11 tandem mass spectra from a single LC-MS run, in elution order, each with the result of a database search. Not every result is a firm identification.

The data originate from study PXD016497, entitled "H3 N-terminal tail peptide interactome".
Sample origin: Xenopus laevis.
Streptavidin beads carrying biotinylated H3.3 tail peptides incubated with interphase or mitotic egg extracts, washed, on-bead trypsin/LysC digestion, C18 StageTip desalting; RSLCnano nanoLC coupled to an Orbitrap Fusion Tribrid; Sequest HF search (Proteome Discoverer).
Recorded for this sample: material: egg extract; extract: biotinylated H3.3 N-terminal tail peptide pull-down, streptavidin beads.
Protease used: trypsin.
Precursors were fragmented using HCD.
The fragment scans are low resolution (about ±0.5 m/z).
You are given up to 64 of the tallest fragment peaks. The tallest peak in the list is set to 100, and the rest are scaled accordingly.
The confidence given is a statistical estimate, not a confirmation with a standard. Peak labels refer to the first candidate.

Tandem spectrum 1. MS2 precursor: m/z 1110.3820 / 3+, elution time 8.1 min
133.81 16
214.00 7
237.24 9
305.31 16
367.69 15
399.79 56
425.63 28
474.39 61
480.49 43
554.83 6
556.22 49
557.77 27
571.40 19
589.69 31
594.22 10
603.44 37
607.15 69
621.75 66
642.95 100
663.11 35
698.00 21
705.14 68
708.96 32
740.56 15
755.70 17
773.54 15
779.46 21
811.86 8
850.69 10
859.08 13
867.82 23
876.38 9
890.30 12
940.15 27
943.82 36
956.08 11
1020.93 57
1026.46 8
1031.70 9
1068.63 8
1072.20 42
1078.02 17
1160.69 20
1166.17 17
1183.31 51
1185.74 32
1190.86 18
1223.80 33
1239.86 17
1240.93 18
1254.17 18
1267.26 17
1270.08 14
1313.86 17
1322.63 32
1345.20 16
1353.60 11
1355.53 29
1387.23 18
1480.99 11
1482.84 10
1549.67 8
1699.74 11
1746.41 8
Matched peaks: none
Leading candidate: no confident match

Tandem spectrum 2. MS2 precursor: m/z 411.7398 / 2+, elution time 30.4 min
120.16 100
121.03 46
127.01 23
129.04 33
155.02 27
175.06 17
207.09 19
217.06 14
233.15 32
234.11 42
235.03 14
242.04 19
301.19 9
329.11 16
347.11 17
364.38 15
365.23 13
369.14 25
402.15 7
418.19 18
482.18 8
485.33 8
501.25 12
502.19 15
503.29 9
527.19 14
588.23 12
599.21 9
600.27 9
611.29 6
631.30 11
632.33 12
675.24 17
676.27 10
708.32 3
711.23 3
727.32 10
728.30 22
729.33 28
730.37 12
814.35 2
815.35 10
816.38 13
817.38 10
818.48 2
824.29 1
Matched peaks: [(234.11, "y2"), (129.04, "y1-H2O"), (207.09, "a2"), (418.19, "y4"), (347.11, "y3"), (675.24, "y7"), (329.11, "y3-H2O or y7-H2O 2+"), (217.06, "b2-H2O or y2-NH3"), (235.03, "b2"), (588.23, "y6")]
Leading candidate: FSAVALSK [0.85]

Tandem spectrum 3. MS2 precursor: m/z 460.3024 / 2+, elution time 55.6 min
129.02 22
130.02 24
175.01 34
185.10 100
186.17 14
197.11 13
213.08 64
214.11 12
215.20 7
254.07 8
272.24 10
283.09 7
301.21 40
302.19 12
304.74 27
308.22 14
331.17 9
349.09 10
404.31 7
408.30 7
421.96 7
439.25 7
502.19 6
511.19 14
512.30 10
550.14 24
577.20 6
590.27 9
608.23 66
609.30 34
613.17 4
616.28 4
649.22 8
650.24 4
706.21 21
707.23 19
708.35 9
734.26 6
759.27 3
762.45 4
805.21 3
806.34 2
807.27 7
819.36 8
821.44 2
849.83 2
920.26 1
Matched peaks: [(185.10, "a2"), (608.23, "y6"), (213.08, "b2"), (301.21, "y3"), (609.30, "y6 13C"), (304.74, "y6 2+"), (130.02, "y1-NH3"), (129.02, "y1-H2O"), (511.19, "y5"), (590.27, "y6-H2O"), (283.09, "y3-H2O")]
Leading candidate: IVVPPLPGK [0.90]

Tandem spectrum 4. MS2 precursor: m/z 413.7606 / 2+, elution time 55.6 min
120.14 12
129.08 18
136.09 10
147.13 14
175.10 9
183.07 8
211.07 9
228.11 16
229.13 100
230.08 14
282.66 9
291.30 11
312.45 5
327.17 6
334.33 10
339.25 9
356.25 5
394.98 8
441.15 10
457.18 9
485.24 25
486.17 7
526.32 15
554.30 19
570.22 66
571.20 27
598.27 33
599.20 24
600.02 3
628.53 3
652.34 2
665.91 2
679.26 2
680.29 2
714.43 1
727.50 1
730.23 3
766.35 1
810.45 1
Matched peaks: none
Leading candidate: no peptide assigned

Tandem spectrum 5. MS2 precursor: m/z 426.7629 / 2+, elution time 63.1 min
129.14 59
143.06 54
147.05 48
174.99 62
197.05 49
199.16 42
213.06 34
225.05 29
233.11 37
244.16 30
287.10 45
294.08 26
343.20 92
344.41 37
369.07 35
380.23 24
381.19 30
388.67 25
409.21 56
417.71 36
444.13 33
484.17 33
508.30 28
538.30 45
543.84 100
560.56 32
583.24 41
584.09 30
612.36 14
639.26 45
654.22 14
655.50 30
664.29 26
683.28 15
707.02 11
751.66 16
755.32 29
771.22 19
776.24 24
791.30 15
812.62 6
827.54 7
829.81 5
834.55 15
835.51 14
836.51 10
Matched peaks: [(343.20, "y3"), (129.14, "y1-H2O"), (409.21, "b4"), (147.05, "y1"), (199.16, "b2"), (417.71, "precursor-H2O 2+"), (444.13, "y4")]
Leading candidate: TPPLTPVK [0.70]

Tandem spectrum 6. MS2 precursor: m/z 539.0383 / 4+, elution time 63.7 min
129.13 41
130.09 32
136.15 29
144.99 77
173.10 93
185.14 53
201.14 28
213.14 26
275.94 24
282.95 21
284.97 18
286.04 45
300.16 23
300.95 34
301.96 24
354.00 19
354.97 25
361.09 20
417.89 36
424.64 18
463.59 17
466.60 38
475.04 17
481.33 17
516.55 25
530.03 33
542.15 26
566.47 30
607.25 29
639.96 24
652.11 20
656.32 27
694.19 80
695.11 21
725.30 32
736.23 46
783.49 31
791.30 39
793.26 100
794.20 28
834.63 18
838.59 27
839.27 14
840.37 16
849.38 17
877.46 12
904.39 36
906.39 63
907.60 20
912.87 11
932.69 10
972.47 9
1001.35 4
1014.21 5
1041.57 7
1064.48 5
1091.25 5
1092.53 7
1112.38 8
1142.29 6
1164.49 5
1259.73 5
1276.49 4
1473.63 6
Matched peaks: none
Leading candidate: unknown

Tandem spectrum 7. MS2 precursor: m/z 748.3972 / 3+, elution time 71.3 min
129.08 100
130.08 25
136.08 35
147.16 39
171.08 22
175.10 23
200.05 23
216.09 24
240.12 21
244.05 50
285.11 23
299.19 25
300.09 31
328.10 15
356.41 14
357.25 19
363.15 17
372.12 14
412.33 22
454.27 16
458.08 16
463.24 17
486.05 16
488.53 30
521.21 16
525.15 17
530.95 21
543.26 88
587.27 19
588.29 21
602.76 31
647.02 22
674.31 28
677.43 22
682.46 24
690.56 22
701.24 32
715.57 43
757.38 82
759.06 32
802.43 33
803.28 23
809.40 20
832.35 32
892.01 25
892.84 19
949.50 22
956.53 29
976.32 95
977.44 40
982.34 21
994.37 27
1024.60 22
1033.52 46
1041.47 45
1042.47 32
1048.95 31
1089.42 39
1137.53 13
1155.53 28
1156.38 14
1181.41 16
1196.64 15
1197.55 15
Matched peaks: [(129.08, "y1-H2O"), (976.32, "b10"), (543.26, "y5"), (757.38, "y7"), (244.05, "y2"), (1041.47, "y10"), (977.44, "b10 13C"), (147.16, "y1"), (1089.42, "b11"), (1042.47, "y10 13C"), (1048.95, "b21 2+"), (488.53, "b10 2+"), (285.11, "b3-H2O"), (175.10, "b2"), (690.56, "y20 3+"), (521.21, "y10 2+"), (1137.53, "y11-NH3")]
Leading candidate: SSKPADSSTDIIGNITLPTTPK [0.90]

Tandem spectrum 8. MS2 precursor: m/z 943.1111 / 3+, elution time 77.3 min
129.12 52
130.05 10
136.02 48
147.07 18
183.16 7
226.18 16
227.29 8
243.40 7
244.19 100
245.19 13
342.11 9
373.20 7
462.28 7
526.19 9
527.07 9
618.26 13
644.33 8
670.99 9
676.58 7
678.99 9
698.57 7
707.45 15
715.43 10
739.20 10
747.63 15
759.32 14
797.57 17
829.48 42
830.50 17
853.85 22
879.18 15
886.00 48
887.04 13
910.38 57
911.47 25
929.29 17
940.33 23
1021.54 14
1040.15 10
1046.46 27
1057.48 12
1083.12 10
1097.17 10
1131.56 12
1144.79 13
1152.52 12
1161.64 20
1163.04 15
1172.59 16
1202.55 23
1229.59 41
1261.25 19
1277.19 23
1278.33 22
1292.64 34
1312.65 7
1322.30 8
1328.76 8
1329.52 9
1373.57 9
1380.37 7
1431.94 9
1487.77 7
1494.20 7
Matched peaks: none
Leading candidate: unknown

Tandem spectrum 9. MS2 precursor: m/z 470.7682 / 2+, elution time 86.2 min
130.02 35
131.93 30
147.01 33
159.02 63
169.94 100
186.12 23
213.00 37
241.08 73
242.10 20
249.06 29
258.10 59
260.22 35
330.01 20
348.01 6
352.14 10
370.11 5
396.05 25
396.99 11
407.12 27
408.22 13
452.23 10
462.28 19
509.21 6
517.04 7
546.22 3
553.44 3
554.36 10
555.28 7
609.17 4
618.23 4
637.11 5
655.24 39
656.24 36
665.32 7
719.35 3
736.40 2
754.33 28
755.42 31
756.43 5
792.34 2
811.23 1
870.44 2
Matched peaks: [(258.10, "a2"), (655.24, "y5"), (260.22, "y2"), (130.02, "y1-NH3"), (147.01, "y1"), (754.33, "y6"), (407.12, "y3"), (554.36, "y4"), (370.11, "b3-NH3"), (736.40, "y6-H2O")]
Leading candidate: WVTFFLK [0.98]

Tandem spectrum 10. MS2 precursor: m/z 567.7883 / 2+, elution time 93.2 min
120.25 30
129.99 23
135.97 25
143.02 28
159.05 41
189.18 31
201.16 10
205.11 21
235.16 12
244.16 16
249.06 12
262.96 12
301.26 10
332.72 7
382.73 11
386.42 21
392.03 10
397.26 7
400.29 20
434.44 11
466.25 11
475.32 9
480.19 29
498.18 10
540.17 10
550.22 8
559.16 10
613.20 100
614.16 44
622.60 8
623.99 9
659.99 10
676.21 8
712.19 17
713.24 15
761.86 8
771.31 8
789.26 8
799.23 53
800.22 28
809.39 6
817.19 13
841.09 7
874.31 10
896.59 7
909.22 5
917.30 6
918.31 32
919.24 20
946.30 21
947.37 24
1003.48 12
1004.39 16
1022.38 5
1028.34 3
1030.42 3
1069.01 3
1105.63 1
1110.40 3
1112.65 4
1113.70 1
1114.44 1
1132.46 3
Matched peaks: [(613.20, "b6"), (799.23, "b7"), (614.16, "b6 13C"), (159.05, "immonium W"), (189.18, "y2"), (480.19, "b5-H2O"), (800.22, "b7 13C"), (946.30, "b8"), (400.29, "b7 2+"), (1003.48, "b9"), (498.18, "b5"), (771.31, "a7")]
Leading candidate: RGGLNDWFGL [0.55]

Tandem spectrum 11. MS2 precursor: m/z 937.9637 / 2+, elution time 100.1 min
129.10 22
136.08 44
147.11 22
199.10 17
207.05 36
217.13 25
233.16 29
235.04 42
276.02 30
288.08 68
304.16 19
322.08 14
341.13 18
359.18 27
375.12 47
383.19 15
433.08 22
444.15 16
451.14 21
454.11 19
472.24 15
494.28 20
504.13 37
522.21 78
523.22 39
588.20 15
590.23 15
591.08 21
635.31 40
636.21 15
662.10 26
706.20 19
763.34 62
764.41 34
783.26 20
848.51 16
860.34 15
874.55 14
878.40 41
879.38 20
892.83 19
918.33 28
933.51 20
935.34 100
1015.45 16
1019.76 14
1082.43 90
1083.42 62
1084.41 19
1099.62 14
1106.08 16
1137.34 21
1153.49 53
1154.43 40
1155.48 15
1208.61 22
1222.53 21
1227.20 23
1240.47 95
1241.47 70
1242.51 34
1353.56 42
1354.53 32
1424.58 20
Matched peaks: none
Leading candidate: no reliable match